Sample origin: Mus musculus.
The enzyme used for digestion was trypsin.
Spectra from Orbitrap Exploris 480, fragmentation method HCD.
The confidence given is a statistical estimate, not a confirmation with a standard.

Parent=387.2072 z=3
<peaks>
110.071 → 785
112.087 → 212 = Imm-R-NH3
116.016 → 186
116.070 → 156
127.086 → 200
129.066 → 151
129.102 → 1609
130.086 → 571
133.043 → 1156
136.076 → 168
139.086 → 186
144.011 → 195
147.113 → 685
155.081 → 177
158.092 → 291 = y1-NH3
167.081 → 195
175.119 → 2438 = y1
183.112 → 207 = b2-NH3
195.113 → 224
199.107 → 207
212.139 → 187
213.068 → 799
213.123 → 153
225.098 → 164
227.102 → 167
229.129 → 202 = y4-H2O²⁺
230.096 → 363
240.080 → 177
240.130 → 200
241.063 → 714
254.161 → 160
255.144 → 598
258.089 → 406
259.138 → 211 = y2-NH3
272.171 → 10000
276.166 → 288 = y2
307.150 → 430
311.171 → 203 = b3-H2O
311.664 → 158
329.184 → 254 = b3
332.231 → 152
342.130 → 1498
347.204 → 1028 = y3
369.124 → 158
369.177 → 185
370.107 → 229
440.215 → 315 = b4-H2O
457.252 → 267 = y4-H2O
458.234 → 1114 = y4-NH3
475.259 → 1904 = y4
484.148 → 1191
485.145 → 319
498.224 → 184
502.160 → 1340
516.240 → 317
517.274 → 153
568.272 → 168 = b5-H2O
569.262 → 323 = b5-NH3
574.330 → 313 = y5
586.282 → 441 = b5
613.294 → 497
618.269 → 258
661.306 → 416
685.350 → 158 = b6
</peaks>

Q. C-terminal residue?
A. R, that is, arginine.

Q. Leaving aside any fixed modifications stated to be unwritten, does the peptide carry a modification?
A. No, none.

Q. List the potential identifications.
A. KAEEQVQATR, 99%

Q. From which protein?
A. Tax1-binding protein 1 homolog (Tax1bp1, Q3UKC1), residues 358 to 367.

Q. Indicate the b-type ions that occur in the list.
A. b3, b5 and b6.

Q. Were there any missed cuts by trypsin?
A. Yes; the enzyme missed 1, after K1.

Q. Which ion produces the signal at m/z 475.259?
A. m/z 475.259, ion y4, the last 4 residues (QATR), charge 1+.